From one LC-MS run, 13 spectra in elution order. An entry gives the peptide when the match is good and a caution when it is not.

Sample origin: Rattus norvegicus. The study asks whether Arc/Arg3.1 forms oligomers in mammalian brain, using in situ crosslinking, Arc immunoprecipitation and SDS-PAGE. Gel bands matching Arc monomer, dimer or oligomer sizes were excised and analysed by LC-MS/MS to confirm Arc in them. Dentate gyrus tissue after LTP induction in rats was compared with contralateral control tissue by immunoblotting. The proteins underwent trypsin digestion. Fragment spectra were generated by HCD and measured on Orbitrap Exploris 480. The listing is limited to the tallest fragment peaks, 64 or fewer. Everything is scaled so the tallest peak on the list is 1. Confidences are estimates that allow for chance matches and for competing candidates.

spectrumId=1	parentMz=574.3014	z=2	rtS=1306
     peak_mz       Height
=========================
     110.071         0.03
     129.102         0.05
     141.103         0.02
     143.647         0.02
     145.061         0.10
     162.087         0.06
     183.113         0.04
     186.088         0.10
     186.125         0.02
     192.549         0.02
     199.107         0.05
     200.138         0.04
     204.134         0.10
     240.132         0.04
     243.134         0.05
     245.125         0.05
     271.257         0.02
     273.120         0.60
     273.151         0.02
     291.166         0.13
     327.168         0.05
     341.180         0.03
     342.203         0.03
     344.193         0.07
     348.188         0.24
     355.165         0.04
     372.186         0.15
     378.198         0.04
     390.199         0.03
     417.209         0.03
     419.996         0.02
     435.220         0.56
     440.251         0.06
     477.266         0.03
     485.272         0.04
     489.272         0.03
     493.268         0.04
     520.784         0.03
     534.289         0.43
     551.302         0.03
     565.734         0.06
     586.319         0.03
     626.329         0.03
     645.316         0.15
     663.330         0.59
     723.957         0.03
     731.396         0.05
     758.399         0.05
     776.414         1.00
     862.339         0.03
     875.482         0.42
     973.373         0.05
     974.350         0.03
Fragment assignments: none made
ID: unassigned

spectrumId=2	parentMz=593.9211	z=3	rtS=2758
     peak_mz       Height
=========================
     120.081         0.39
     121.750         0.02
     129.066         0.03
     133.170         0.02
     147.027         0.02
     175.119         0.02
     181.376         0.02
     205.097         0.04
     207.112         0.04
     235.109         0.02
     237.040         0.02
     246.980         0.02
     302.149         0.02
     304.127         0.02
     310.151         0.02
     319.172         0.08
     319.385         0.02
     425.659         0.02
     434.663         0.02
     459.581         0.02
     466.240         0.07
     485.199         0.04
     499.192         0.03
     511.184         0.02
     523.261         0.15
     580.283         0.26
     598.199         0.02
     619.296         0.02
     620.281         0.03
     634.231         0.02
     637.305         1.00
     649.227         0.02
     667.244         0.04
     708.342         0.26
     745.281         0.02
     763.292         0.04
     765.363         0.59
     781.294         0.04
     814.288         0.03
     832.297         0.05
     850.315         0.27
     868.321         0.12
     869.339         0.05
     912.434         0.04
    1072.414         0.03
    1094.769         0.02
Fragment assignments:
| m/z | ion |
|---|---|
| 120.081 | imm(F) |
| 129.066 | internal GA |
| 175.119 | y1 |
| 205.097 | internal FG |
| 207.112 | a2 |
| 235.109 | b2 |
| 302.149 | y3-NH3 |
| 304.127 | b3-H2O |
| 310.151 | y7-H2O(2+) |
| 319.172 | y3 |
| 466.240 | y4 |
| 523.261 | y5 |
| 580.283 | y6 |
| 619.296 | y7-H2O |
| 620.281 | y7-NH3 |
| 637.305 | y7 |
| 667.244 | b7 |
| 708.342 | y8 |
| 765.363 | y9 |
| 781.294 | b9 |
| 850.315 | b10-H2O |
| 868.321 | b10 |
| 912.434 | y10 |
| 1072.414 | b12 |
ID: FSSC[Propionamide]GGGGGSFGAGGGFGSR - 70% / none of these - 30%

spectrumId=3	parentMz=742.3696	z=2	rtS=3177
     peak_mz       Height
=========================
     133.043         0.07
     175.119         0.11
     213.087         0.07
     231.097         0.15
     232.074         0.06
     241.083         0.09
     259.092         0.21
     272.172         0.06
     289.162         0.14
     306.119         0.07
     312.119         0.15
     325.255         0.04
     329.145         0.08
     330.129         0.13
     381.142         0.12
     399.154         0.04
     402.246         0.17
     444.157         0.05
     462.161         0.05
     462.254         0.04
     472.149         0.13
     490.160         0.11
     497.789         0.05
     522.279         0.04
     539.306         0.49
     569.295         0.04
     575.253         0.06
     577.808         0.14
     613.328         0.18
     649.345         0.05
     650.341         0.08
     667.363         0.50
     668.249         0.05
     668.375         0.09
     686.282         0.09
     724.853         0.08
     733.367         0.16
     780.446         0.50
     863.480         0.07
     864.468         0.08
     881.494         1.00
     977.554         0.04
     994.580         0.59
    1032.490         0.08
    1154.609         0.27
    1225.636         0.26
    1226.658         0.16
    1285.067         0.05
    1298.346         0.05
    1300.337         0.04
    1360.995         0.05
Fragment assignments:
| m/z | ion |
|---|---|
| 133.043 | imm(C(cam)) |
| 175.119 | y1 |
| 231.097 | a2 |
| 232.074 | internal AC[Carbamidomethyl] |
| 241.083 | b2-H2O |
| 259.092 | b2 |
| 289.162 | y2 |
| 312.119 | b3-H2O |
| 330.129 | b3 |
| 402.246 | y3 |
| 472.149 | b4-H2O |
| 490.160 | b4 |
| 497.789 | y8(2+) |
| 522.279 | y4-NH3 |
| 539.306 | y4 |
| 569.295 | y9-NH3(2+) |
| 577.808 | y9(2+) |
| 613.328 | y10(2+) |
| 650.341 | y5-NH3 |
| 667.363 | y5 |
| 686.282 | b6-H2O |
| 733.367 | parent-H2O(2+) |
| 780.446 | y6 |
| 863.480 | y7-H2O |
| 864.468 | y7-NH3 |
| 881.494 | y7 |
| 977.554 | y8-NH3 |
| 994.580 | y8 |
| 1154.609 | y9 |
| 1225.636 | y10 |
ID: EEAC[Carbamidomethyl]LTLQHLNR - 99%
Chemical formula: C61H102N20O21S
Monoisotopic mass: 1482.7249 Da
Precursor error: -0.2 ppm
Peptide ends: one end was not made by the enzyme

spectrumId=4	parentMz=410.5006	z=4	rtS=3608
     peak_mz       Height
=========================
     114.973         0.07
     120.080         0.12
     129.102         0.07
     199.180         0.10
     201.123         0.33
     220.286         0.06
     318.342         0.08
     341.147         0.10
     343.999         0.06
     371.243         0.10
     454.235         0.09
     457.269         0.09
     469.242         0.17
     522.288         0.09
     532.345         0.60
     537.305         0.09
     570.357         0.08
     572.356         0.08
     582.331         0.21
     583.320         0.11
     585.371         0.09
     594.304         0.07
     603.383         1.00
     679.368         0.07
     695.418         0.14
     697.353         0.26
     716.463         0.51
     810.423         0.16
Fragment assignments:
| m/z | ion |
|---|---|
| 129.102 | y1-H2O |
| 201.123 | a2 |
| 341.147 | internal PEN |
| 469.242 | internal KPEN |
| 532.345 | y4 |
| 583.320 | b5 |
| 585.371 | y5-H2O |
| 603.383 | y5 |
| 697.353 | b6 |
| 716.463 | y6 |
| 810.423 | b7 |
ID: DLKPENLLLASK[Carbamidomethyl]LK - 35% / none of these - 65%

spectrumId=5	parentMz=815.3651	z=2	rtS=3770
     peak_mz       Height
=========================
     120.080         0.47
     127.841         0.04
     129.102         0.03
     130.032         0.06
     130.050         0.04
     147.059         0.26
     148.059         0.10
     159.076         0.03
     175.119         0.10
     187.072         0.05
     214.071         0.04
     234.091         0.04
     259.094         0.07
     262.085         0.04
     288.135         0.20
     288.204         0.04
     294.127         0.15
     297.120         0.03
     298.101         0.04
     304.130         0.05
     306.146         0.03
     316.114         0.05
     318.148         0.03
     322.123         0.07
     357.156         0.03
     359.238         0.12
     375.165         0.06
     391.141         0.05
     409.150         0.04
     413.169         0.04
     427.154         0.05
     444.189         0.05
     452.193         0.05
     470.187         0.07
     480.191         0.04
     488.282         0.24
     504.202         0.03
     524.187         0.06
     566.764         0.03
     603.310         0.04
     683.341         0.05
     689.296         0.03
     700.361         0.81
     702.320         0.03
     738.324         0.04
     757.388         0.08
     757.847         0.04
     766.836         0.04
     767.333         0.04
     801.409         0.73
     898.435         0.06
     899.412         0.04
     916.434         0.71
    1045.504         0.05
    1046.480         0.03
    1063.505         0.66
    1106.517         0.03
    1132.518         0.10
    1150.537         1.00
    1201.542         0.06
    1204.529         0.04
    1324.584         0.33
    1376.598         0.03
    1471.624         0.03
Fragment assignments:
| m/z | ion |
|---|---|
| 120.080 | imm(F) |
| 159.076 | b2 |
| 175.119 | y1 |
| 234.091 | internal C[Propionamide]S-CO |
| 262.085 | internal C[Propionamide]S |
| 288.135 | b3-H2O |
| 288.204 | y2 |
| 294.127 | internal FC[Propionamide]-CO |
| 298.101 | internal DEA-H2O |
| 306.146 | b3 |
| 316.114 | internal DEA |
| 322.123 | internal FC[Propionamide] |
| 359.238 | y3 |
| 413.169 | internal PDEA |
| 452.193 | a4 |
| 480.191 | b4 |
| 488.282 | y4 |
| 566.764 | y10-H2O(2+) |
| 603.310 | y5 |
| 683.341 | y6-NH3 |
| 700.361 | y6 |
| 801.409 | y7 |
| 898.435 | y8-H2O |
| 899.412 | y8-NH3 |
| 916.434 | y8 |
| 1045.504 | y9-H2O |
| 1046.480 | y9-NH3 |
| 1063.505 | y9 |
| 1132.518 | y10-H2O |
| 1150.537 | y10 |
| 1324.584 | y11 |
ID: GTFC[Propionamide]SFDTPDEAIR - 90%
Chemical formula: C70H104N18O25S
Monoisotopic mass: 1628.7141 Da
Precursor error: +1.0 ppm
Protein: 4-aminobutyrate aminotransferase, mitochondrial (Abat, P50554)

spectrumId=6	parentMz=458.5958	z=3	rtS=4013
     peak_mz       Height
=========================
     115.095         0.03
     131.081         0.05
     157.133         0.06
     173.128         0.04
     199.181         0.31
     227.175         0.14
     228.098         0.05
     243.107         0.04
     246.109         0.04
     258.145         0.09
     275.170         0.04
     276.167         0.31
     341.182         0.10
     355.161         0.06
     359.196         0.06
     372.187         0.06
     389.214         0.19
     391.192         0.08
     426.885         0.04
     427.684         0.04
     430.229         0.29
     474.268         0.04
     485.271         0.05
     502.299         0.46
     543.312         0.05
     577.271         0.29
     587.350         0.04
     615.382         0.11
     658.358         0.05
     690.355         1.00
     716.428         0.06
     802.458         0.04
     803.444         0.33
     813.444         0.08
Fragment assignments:
| m/z | ion |
|---|---|
| 131.081 | a1 |
| 228.098 | b2-H2O |
| 246.109 | b2 |
| 258.145 | y2-NH3 |
| 275.170 | y2 |
| 341.182 | b3-H2O |
| 359.196 | b3 |
| 372.187 | y3-NH3 |
| 389.214 | y3 |
| 430.229 | b4 |
| 485.271 | y4-NH3 |
| 502.299 | y4 |
| 543.312 | b5 |
| 615.382 | y5 |
| 716.428 | y6 |
| 813.444 | y7-H2O |
ID: [Carbamidomethyl]-TSIAIDTIINQK - 40% / none of these - 60%

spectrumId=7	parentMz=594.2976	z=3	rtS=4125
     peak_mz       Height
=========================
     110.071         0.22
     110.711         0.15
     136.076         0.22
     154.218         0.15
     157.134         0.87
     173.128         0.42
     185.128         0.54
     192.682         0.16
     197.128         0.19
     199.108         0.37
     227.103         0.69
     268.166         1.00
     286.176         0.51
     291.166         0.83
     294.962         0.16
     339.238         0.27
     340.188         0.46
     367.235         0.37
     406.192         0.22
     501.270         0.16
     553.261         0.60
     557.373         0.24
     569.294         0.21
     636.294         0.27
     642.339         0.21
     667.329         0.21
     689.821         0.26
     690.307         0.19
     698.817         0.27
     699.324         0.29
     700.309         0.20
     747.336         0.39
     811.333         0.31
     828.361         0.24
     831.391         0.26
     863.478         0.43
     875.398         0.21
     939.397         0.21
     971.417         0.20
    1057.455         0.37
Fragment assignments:
| m/z | ion |
|---|---|
| 157.134 | a2 |
| 185.128 | b2 |
| 197.128 | internal VP |
| 199.108 | internal PE-CO |
| 227.103 | internal PE |
| 268.166 | b3-H2O |
| 286.176 | b3 |
| 291.166 | y2 |
| 340.188 | internal PEL |
| 367.235 | b4-H2O |
| 406.192 | y3 |
| 553.261 | y4 |
| 569.294 | internal PELTQ |
| 636.294 | y5-CH4SO |
| 689.821 | y11-H2O(2+) |
| 690.307 | y11-NH3(2+) |
| 698.817 | y11(2+) |
| 699.324 | y11(2+) M+1 |
| 811.333 | y6-NH3 |
| 828.361 | y6 |
| 1057.455 | y8 |
ID: ALTVPELTQQM[Oxidation]FDSK[Carbamidomethyl] - 70% / none of these - 30%

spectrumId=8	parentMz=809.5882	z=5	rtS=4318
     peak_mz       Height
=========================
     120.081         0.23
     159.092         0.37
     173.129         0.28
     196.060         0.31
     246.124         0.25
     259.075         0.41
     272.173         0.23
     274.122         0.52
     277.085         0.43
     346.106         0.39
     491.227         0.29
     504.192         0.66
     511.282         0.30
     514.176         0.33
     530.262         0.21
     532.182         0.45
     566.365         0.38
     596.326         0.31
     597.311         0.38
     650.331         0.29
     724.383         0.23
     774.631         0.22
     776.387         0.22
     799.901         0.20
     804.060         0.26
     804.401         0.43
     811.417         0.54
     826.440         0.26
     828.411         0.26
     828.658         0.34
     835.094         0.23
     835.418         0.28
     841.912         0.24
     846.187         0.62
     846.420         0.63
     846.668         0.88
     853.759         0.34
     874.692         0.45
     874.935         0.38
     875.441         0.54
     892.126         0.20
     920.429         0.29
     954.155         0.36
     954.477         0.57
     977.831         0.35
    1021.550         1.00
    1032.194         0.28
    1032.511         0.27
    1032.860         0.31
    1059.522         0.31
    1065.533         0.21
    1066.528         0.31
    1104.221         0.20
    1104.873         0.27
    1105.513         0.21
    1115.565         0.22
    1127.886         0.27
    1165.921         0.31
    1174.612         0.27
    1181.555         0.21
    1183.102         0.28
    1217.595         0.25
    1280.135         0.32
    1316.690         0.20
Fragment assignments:
| m/z | ion |
|---|---|
| 159.092 | imm(W) |
| 259.075 | b2-H2O |
| 277.085 | b2 |
| 346.106 | b3-H2O |
| 511.282 | y10(2+) |
| 532.182 | b4-H2O |
| 596.326 | y6 |
| 724.383 | y7 |
| 811.417 | y8 |
| 826.440 | y16(2+) |
| 853.759 | y24(3+) |
| 954.155 | y27(3+) |
| 977.831 | y28(3+) |
| 1021.550 | y10 |
| 1032.194 | y29(3+) |
| 1104.221 | y31(3+) |
| 1127.886 | y32(3+) |
| 1183.102 | y22(2+) |
| 1280.135 | y24(2+) |
ID: EM[Oxidation]SWIADTYASTIGHYDINAHAC[Carbamidomethyl]VTGK[Methyl]PISQGGIHGR - 35% / none of these - 65%

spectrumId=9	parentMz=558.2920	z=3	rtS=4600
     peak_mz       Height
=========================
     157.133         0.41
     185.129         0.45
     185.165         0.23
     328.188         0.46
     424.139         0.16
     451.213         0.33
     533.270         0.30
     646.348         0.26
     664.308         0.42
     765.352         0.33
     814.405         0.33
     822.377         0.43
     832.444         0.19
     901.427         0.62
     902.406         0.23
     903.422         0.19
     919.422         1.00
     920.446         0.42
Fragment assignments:
| m/z | ion |
|---|---|
| 157.133 | a2 |
| 185.129 | b2 |
| 328.188 | internal LVD |
| 451.213 | y8-H2O(2+) |
| 533.270 | y4 |
| 664.308 | y5 |
| 765.352 | y6 |
| 822.377 | y7 |
| 901.427 | y8-H2O |
| 902.406 | y8-NH3 |
| 919.422 | y8 |
ID: AILVDLEPGTMD[Carbamidomethyl]SVR - 35% / none of these - 65%

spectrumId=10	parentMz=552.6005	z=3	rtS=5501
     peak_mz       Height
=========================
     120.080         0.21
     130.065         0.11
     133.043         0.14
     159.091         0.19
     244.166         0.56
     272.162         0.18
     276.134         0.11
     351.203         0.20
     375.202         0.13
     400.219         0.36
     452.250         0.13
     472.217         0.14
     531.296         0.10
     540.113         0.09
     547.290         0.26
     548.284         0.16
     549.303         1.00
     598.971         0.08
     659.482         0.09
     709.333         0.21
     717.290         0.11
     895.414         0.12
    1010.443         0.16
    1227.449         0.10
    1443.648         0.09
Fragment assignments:
| m/z | ion |
|---|---|
| 120.080 | imm(F) |
| 133.043 | imm(C(cam)) |
| 159.091 | imm(W) |
| 244.166 | a2 |
| 272.162 | b2 |
| 276.134 | internal QF |
| 351.203 | y3 |
| 375.202 | internal QFV |
| 400.219 | b3 |
| 452.250 | y4 |
| 531.296 | y5-H2O |
| 547.290 | b4 |
| 549.303 | y5 |
| 709.333 | y6 |
| 895.414 | y7 |
| 1010.443 | y8 |
ID: [Carbamidomethyl]-TIQFVDWC[Carbamidomethyl]PTGFK - 75% / none of these - 25%

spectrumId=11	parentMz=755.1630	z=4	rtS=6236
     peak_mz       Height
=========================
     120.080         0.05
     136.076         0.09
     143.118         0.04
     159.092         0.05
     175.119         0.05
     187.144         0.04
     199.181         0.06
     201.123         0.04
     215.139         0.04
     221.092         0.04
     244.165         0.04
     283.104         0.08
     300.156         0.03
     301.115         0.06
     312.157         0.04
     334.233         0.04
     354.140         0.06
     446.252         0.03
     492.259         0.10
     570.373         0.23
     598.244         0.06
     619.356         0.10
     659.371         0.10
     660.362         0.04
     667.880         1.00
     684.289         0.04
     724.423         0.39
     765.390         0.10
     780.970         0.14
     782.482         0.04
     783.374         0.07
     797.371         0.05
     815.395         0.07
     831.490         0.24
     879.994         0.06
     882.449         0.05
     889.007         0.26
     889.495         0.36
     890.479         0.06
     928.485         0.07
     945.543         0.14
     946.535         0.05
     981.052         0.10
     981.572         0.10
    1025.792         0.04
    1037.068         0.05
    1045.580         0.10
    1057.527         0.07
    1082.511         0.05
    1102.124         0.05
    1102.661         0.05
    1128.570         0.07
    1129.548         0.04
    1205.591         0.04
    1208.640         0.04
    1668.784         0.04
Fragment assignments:
| m/z | ion |
|---|---|
| 175.119 | y1 |
| 187.144 | internal TI-CO |
| 201.123 | internal SL |
| 215.139 | internal TI |
| 283.104 | b3-H2O |
| 300.156 | internal ALD |
| 301.115 | b3 |
| 354.140 | b4-H2O |
| 570.373 | y4 |
| 598.244 | b7-NH3 |
| 619.356 | y10(2+) |
| 659.371 | y11-NH3(2+) |
| 667.880 | y11(2+) |
| 684.289 | b8-H2O |
| 724.423 | y12(2+) |
| 780.970 | y13(2+) |
| 797.371 | b9-H2O |
| 815.395 | b9 |
| 831.490 | y14(2+) |
| 879.994 | y15-H2O(2+) |
| 889.007 | y15(2+) |
| 928.485 | b10 |
| 945.543 | y16(2+) |
| 981.052 | y17(2+) |
| 1037.068 | y18-NH3(2+) |
| 1045.580 | y18(2+) |
| 1057.527 | b11 |
| 1102.124 | y19(2+) |
| 1128.570 | b12 |
ID: EGNASGVSLLEALDTILPPTRPTDK[Carbamidomethyl]PLR - 35% / none of these - 65%

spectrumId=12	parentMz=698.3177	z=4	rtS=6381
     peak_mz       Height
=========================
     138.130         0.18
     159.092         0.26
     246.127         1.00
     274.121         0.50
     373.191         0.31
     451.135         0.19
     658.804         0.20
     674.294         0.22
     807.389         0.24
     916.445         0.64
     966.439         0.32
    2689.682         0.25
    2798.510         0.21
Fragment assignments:
| m/z | ion |
|---|---|
| 159.092 | imm(W) |
| 246.127 | a2 |
| 274.121 | b2 |
| 373.191 | b3 |
| 674.294 | b5 |
| 807.389 | y14(2+) |
| 916.445 | y8 |
| 966.439 | b16(2+) |
ID: C[Carbamidomethyl]IVWDWDSN[Deamidated]GKHDFIGEFTSTFK - 85% / none of these - 15%
Chemical formula: C128H176N30O39S
Monoisotopic mass: 2789.2432 Da
Precursor error: -0.5 ppm
Protein: Copine 4 (Cpne4, A0ABK0LVU1)

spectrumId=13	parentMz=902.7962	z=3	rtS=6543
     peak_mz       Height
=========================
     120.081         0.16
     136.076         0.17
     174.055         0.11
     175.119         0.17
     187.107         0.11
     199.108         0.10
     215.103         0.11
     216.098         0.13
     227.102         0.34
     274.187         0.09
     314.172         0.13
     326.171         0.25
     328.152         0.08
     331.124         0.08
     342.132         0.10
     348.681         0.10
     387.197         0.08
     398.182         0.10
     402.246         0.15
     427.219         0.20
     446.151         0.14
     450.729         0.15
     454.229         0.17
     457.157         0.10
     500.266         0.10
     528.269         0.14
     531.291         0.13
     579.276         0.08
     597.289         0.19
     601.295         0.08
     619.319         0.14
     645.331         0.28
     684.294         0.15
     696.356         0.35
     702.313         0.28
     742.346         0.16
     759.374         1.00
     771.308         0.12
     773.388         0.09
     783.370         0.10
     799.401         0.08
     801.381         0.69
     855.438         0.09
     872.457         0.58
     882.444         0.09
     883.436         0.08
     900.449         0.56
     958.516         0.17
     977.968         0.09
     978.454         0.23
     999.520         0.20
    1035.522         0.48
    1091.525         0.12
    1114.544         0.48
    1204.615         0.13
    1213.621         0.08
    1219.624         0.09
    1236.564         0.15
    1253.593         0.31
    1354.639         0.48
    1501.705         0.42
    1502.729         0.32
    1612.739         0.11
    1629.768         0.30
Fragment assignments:
| m/z | ion |
|---|---|
| 120.081 | imm(F) |
| 619.319 | b6 |
| 958.516 | y8 |
| 978.454 | b9 |
| 1091.525 | b10 |
| 1204.615 | b11 |
| 1219.624 | y10 |
ID: HEPVGVC[Propionamide]GQIIPWNFPLVMQGWK - 40% / none of these - 60%